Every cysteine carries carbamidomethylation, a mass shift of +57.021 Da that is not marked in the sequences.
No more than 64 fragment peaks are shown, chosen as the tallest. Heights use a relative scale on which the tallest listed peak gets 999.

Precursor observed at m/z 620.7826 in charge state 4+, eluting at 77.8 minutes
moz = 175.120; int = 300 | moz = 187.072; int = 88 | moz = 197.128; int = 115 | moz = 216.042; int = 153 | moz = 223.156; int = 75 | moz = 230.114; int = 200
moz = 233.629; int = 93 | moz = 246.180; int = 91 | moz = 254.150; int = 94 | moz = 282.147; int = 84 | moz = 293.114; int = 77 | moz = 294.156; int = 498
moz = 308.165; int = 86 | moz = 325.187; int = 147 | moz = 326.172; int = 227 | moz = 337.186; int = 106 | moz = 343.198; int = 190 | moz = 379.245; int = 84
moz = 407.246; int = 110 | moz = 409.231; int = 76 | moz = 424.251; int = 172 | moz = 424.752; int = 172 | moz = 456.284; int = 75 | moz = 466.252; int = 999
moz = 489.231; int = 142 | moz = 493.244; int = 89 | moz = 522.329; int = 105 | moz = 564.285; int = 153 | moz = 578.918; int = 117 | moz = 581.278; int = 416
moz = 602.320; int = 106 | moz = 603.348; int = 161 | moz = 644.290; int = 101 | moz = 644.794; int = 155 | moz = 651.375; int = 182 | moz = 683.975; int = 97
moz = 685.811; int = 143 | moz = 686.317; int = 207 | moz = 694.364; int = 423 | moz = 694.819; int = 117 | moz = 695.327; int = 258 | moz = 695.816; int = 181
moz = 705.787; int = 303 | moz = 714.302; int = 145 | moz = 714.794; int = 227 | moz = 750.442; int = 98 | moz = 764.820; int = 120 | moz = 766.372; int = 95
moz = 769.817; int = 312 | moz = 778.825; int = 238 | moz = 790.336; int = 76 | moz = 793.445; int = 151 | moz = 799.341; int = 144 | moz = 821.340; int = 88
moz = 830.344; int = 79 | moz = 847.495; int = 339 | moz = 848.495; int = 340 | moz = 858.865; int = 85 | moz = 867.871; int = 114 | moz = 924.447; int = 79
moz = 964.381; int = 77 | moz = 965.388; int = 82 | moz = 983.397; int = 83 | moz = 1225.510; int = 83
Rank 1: EGLMTTIHAYTGDQMVLDGPHR with a potassium ion in place of a proton (+37.956 Da) (unlocalised) (confidence 90%)
Taxon: Streptococcus mutans; Observed mass: 2479.101 Da
Peak labels:
175.120 → y1
409.231 → y3
466.252 → y4
233.629 → y4^2
581.278 → y5
694.364 → y6
799.341 → y14^2
867.871 → y15^2
578.918 → y15^3
683.975 → y18^3
187.072 → b2
714.794 → b13^2
778.825 → b14^2
790.336 → y14-H2O^2
858.865 → y15-H2O^2
282.147 → b3-H2O
705.787 → b13-H2O^2
769.817 → b14-H2O^2

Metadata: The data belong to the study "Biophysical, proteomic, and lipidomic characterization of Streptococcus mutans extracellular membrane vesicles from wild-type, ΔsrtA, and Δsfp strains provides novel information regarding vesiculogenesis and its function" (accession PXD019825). Species of origin: Streptococcus mutans serotype C. Sample conditions: material: cytoplasmic membrane; medium: Terleckyj defined medium; genotype: wild type. Protein digestion was performed with trypsin. The peptides were measured on Q Exactive HF.